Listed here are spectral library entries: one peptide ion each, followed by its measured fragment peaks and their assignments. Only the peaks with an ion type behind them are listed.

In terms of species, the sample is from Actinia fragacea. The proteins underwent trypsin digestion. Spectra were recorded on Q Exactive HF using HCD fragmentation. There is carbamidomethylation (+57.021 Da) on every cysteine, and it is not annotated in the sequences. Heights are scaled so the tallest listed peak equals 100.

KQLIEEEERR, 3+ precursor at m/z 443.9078
mz 101.071 intensity 18 "Q immonium"
mz 102.055 intensity 12 "E immonium"
mz 112.087 intensity 14 "R-NH3 immonium"
mz 175.118 intensity 57 "y1"
mz 230.633 intensity 14 "y3++"
mz 240.133 intensity 15 "b2-NH3"
mz 331.219 intensity 16 "y2"
mz 359.676 intensity 17 "y5++"
mz 424.197 intensity 12 "y6++"
mz 438.232 intensity 28 "precursor-NH3+++"
mz 480.739 intensity 28 "y7++"
mz 537.280 intensity 100 "y8++"
mz 592.304 intensity 26 "y9-H2O++"
mz 592.797 intensity 55 "y9-NH3++"
mz 601.308 intensity 84 "y9++"
mz 718.347 intensity 13 "y5"
mz 830.360 intensity 19 "y6-NH3"
Confidence: very high, 99%

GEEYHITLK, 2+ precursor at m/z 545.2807
mz 102.055 intensity 30 "E immonium"
mz 110.071 intensity 49 "H immonium"
mz 129.102 intensity 99 "y1-H2O"
mz 130.086 intensity 79 "y1-NH3"
mz 136.075 intensity 90 "Y immonium"
mz 147.112 intensity 100 "y1"
mz 159.076 intensity 80 "a2"
mz 187.071 intensity 94 "b2"
mz 260.196 intensity 24 "y2"
mz 316.112 intensity 22 "b3"
mz 361.242 intensity 42 "y3"
mz 443.242 intensity 21 "y7-H2O++"
mz 474.326 intensity 27 "y4"
mz 588.237 intensity 18 "a5"
mz 611.384 intensity 40 "y5"
mz 616.234 intensity 23 "b5"
mz 774.446 intensity 35 "y6"
mz 903.489 intensity 35 "y7"
Confidence: very high, 99%

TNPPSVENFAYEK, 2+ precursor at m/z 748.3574
mz 102.055 intensity 3 "E immonium"
mz 129.103 intensity 6 "y1-H2O"
mz 130.087 intensity 3 "y1-NH3"
mz 136.076 intensity 6 "Y immonium"
mz 147.113 intensity 10 "y1"
mz 199.072 intensity 3 "b2-NH3"
mz 216.098 intensity 22 "b2"
mz 258.145 intensity 5 "y2-H2O"
mz 276.155 intensity 5 "y2"
mz 381.213 intensity 3 "int PPSV"
mz 439.219 intensity 4 "y3"
mz 510.256 intensity 6 "y4"
mz 592.284 intensity 24 "y10++"
mz 640.811 intensity 100 "y11++"
mz 771.366 intensity 7 "y6"
mz 900.407 intensity 6 "y7"
mz 999.474 intensity 18 "y8"
mz 1086.510 intensity 10 "y9"
mz 1183.562 intensity 20 "y10"
mz 1280.614 intensity 12 "y11"
Confidence: very high, 99%

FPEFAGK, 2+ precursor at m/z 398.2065
mz 120.081 intensity 100 "F immonium"
mz 129.103 intensity 14 "y1-H2O"
mz 130.087 intensity 6 "y1-NH3"
mz 147.113 intensity 8 "y1"
mz 186.124 intensity 4 "y2-H2O"
mz 187.108 intensity 2 "y2-NH3"
mz 199.108 intensity 9 "int PE-CO"
mz 204.135 intensity 14 "y2"
mz 217.134 intensity 6 "a2"
mz 227.103 intensity 16 "int PE"
mz 245.129 intensity 3 "b2"
mz 275.172 intensity 13 "y3"
mz 277.119 intensity 2 "int EF"
mz 315.666 intensity 3 "y6-H2O++"
mz 324.671 intensity 46 "y6++"
mz 374.171 intensity 12 "b3"
mz 422.240 intensity 22 "y4"
mz 445.209 intensity 5 "int PEFA"
mz 502.230 intensity 2 "int PEFAG"
mz 533.272 intensity 6 "y5-H2O"
mz 551.282 intensity 24 "y5"
mz 648.335 intensity 29 "y6"
Confidence: very high, 99%

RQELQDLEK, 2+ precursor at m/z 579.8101
mz 102.055 intensity 29 "E immonium"
mz 129.103 intensity 100 "y1-H2O"
mz 130.087 intensity 39 "y1-NH3"
mz 147.113 intensity 65 "y1"
mz 258.145 intensity 27 "y2-H2O"
mz 389.241 intensity 15 "y3"
mz 527.295 intensity 13 "b4"
mz 753.353 intensity 12 "b6-NH3"
mz 770.378 intensity 94 "b6"
mz 883.463 intensity 24 "b7"
mz 984.512 intensity 17 "a8"
mz 1012.507 intensity 25 "b8"
Confidence: very high, 98%

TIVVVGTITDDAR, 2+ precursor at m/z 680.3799
mz 171.149 intensity 16 "int VV-CO"
mz 175.119 intensity 16 "y1"
mz 187.144 intensity 68 "a2"
mz 199.145 intensity 20 "int VV"
mz 215.139 intensity 87 "b2"
mz 246.156 intensity 41 "y2"
mz 314.208 intensity 70 "b3"
mz 361.183 intensity 13 "y3"
mz 413.276 intensity 27 "b4"
mz 577.257 intensity 15 "y5"
mz 791.390 intensity 18 "y7"
mz 848.410 intensity 100 "y8"
mz 929.460 intensity 21 "y9-H2O"
mz 947.479 intensity 81 "y9"
mz 1029.528 intensity 30 "y10-NH3"
mz 1046.547 intensity 44 "y10"
mz 1145.616 intensity 28 "y11"
Confidence: very high, 99%